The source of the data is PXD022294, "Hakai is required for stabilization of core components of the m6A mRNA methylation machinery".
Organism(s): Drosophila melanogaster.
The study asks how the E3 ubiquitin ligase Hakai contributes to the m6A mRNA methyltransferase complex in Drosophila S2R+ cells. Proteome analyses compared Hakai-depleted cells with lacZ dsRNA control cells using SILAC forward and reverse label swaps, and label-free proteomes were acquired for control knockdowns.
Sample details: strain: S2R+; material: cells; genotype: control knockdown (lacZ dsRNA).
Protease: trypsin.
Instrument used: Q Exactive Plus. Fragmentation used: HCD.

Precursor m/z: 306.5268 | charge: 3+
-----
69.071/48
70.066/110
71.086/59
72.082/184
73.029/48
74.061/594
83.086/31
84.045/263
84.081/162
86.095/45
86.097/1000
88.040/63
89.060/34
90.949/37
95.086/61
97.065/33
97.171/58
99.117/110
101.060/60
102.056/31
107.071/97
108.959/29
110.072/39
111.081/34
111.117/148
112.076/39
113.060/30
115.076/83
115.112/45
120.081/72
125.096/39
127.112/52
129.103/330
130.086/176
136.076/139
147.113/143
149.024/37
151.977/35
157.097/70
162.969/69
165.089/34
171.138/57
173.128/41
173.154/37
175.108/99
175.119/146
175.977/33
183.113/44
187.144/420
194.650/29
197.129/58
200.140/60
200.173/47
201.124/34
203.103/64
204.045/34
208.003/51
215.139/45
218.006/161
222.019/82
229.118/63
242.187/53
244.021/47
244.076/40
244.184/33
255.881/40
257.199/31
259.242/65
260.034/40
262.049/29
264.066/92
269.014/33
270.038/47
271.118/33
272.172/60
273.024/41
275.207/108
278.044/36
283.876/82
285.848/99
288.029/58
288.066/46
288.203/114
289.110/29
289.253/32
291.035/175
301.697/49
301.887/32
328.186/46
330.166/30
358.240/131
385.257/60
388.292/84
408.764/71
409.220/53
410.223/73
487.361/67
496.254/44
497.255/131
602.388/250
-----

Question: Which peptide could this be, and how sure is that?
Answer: TTIDVIKK (secure)

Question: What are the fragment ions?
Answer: 147.11 (y1); 74.06 (y1²⁺); 275.21 (y2); 388.29 (y3); 194.65 (y3²⁺); 487.36 (y4); 244.18 (y4²⁺); 602.39 (y5); 301.70 (y5²⁺); 358.24 (y6²⁺); 408.76 (y7²⁺); 203.10 (b2); 129.10 (y1-H2O); 130.09 (y1-NH3); 257.20 (y2-H2O); 175.11 (a2); 328.19 (internal IDV); 330.17 (internal TID); 72.08 (imm(V)); 84.08 (imm(K-NH3)); 86.10 (imm(L/I)); 88.04 (imm(D))

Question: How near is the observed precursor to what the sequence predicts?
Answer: The m/z should be 306.5271 in theory, so the error is -0.8 ppm.

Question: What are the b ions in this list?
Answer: b2.